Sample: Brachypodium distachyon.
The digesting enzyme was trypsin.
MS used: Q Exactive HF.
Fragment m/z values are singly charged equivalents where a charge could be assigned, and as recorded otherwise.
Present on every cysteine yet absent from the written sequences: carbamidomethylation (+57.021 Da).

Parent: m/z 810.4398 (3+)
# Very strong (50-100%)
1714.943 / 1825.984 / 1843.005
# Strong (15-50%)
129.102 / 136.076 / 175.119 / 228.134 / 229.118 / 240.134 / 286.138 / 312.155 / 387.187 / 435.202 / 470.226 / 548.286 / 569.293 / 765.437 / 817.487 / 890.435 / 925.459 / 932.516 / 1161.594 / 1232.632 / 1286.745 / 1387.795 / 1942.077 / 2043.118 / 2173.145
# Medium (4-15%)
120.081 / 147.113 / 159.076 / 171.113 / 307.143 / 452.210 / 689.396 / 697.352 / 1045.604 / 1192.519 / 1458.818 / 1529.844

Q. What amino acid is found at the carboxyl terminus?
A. The residue is arginine (R).

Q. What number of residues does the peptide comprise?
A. 24 residues.

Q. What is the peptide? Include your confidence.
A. ASVETVQGQAATGALLDKSVNTIR
Est. probability: 0.99

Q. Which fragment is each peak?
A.
175.119: y1
689.396: y6
817.487: y7
932.516: y8
1045.604: y9
1286.745: y12
1387.795: y13
1458.818: y14
765.437: y15²⁺
1714.943: y17
1843.005: y18
1942.077: y19
2043.118: y20
159.076: b2
387.187: b4
1825.984: y18-NH3
240.134: b3-H2O
470.226: b5-H2O
569.293: b6-H2O
697.352: b7-H2O
228.134: internal VQ
229.118: internal VE

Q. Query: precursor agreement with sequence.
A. theoretical_mz=810.4380; error=+2.2 ppm.

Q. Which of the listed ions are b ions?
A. b2 and b4.

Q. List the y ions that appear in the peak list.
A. y1, y6, y7, y8, y9, y12, y13, y14, y15, y17, y18, y19 and y20.